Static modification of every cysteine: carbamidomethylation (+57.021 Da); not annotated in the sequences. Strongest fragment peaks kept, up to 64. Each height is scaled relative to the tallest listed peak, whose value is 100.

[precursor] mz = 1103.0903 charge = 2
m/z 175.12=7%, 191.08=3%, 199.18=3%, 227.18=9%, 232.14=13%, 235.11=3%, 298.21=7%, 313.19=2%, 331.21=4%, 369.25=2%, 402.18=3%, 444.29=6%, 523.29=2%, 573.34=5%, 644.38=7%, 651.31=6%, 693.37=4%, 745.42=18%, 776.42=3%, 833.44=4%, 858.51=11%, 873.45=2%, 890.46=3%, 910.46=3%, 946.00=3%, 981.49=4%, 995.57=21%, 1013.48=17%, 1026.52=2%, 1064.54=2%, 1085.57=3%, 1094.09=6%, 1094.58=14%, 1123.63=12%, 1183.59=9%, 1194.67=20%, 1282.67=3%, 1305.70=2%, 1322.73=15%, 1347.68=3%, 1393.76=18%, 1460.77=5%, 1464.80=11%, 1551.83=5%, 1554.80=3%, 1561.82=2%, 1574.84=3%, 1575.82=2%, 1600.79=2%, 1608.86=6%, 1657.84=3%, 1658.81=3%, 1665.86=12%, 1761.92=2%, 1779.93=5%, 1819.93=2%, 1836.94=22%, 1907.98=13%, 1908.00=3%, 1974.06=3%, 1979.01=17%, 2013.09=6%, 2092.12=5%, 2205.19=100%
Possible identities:
1. LLAAGNGGSAAQAQHLTAELVGR (almost certain)
Monoisotopic mass: 2204.1662 Da
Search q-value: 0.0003
Protein: Phosphoheptose isomerase 1 (gmhA1, A0ABY3YVY1)
Residues: 47-69
Organism: Streptomyces rimosus
Neutral mass: 2204.166 Da
Order not shown by the fragments: none
Matched peaks: {"y1": 175.12, "a2": 199.18, "b2": 227.18, "y2": 232.14, "b3": 298.21, "internal LAAG": 313.19, "y3": 331.21, "b4": 369.25, "y4": 444.29, "b6-NH3": 523.29, "y5": 573.34, "y6": 644.38, "y7": 745.42, "y15^2+": 776.42, "y17^2+": 833.44, "y8": 858.51, "y18^2+": 890.46, "y19-NH3^2+": 910.46, "y21-NH3^2+": 981.49, "y9": 995.57, "b13-H2O": 1064.54, "prec-H2O^2+": 1094.09, "prec-NH3^2+": 1094.58, "y10": 1123.63, "y11": 1194.67, "y12-NH3": 1305.70, "y12": 1322.73, "b15": 1347.68, "y13": 1393.76, "b16": 1460.77, "y14": 1464.80, "y15": 1551.83, "b17": 1561.82, "y16": 1608.86, "y17": 1665.86, "b19": 1761.92, "y18": 1779.93, "y19-NH3": 1819.93, "y19": 1836.94, "y20": 1907.98, "b21": 1974.06, "y21": 1979.01, "y22": 2092.12, "prec": 2205.19}

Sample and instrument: The analysed material came from Streptomyces rimosus subsp. rimosus. Sample conditions: material: cells. Peptides were produced with trypsin as the protease. The instrument used was Q Exactive HF. Fragment m/z values are singly charged equivalents where a charge could be assigned, and as recorded otherwise.